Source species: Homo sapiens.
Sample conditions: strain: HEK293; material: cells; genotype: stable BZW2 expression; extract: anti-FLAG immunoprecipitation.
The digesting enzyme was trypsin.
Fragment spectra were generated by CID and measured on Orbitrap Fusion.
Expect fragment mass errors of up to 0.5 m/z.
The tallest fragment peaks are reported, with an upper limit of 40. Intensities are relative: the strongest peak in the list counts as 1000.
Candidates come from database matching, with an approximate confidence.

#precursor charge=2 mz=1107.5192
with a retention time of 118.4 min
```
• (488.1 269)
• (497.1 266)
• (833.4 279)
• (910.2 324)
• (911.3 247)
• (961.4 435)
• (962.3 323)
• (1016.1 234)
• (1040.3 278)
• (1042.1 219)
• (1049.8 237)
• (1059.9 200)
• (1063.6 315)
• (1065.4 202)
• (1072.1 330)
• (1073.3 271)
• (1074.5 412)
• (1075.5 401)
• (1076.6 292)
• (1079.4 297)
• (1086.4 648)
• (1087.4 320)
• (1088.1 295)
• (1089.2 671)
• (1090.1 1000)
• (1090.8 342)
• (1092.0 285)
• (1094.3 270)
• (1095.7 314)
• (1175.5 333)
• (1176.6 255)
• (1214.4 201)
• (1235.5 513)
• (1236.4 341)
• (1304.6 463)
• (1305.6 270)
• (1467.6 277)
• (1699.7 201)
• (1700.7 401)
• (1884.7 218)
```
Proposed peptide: (carb)-SDLEMQYETLQEELMALK
Estimated confidence: 35%
Competing matches: something unlisted (confidence 65%)
Assigned peaks: 488.1 = b(4), 833.4 = y(7), 910.2 = b(7), 961.4 = y(8), 962.3 = y(8) isotope, 1074.5 = y(9), 1175.5 = y(10), 1176.6 = y(10) isotope, 1235.5 = b(10)-H2O, 1236.4 = b(10)-H2O isotope, 1304.6 = y(11), 1305.6 = y(11) isotope, 1467.6 = y(12)